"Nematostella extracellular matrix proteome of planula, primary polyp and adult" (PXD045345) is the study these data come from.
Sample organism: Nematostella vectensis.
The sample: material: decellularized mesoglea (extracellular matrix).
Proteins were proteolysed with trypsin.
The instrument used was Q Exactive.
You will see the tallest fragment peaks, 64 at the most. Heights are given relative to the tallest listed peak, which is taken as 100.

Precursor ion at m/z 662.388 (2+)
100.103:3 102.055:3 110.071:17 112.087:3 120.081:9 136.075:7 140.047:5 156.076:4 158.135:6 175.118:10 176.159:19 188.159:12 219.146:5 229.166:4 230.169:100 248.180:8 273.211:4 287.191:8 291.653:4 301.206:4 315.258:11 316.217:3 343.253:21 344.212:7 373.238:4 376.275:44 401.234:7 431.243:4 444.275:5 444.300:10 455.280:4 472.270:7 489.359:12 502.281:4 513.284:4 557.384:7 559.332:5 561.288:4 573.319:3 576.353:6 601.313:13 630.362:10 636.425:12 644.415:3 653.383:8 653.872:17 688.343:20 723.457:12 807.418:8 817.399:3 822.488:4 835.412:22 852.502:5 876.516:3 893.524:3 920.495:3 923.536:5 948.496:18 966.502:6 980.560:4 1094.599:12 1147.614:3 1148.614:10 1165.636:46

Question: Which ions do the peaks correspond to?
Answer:
- 376.275: y_1
- 489.359: y_2
- 636.425: y_3
- 822.488: y_5
- 893.524: y_6
- 980.560: y_7
- 344.212: b_1
- 431.243: b_2
- 502.281: b_3
- 688.343: b_5
- 835.412: b_6
- 948.496: b_7
- 817.399: b_6-H2O
- 316.217: a_1
- 807.418: a_6
- 920.495: a_7
- 653.383: p-H2O^2
- 653.872: p-NH3^2
- 102.055: immonium E
- 120.081: immonium F
- 230.169: whole tag

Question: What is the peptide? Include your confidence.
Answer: (+229.16)-NSAGEFLK(+229.16), 0.99

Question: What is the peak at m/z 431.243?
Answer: The ion b_2 accounts for m/z 431.243: the first 2 residues (NS), charge 1+.

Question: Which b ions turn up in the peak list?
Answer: b1, b2, b3, b5, b6 and b7.